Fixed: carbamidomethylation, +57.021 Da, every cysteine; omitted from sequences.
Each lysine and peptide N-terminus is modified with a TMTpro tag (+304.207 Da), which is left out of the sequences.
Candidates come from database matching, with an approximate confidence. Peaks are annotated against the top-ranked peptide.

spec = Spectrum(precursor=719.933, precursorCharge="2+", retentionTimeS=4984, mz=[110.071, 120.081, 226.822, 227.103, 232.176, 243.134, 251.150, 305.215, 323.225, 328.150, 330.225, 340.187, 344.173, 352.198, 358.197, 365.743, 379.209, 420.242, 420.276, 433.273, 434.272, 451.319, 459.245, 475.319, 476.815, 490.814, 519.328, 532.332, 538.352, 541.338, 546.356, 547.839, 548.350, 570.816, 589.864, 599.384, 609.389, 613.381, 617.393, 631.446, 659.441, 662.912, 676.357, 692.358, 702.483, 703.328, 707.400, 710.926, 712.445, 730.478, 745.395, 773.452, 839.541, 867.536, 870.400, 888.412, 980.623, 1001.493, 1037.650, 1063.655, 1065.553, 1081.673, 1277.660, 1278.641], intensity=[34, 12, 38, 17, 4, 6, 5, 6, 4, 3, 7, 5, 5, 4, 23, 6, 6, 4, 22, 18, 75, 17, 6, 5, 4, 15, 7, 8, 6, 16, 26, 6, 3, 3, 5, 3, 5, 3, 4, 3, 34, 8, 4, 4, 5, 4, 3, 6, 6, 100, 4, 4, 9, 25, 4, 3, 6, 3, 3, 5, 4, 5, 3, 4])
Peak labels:
y_3 +PEL 358.197
y_4 +T 459.245
b_1 +Q 433.273
b_2 +I 546.356
b_3 +L 659.441
b_4 +A 730.478
b_5 +H 867.536
b_5^2 434.272
b_6 +L 980.623
b_6^2 490.814
b_7 +T 1081.673
b_7^2 541.338
b_8^2 +P 589.864
y_2-H2O 243.134
y_3-H2O 340.187
b_7-H2O 1063.655
b_7-H2O^2 532.332
a_3 631.446
a_4 702.483
a_5 839.541
prec-H2O^2 710.926
internal-PE 227.103
internal-HL 251.150
internal-TPE 328.150
internal-HLT 352.198
immonium H 110.071
intact tag 305.215
Best hit: QILAHLTPEL
Est. probability: 99%
Elemental formula: C60[13C]7H112N14[15N]2O18; Monoisotopic mass: 1437.8516 Da; Explained intensity: 66%; Backbone bonds with an ion: 8 of 9; Observed mass: 1437.851 Da; Order not shown by the fragments: E9-L10

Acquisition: enzyme=trypsin. Tandem mass spectra were obtained on Orbitrap Fusion Lumos.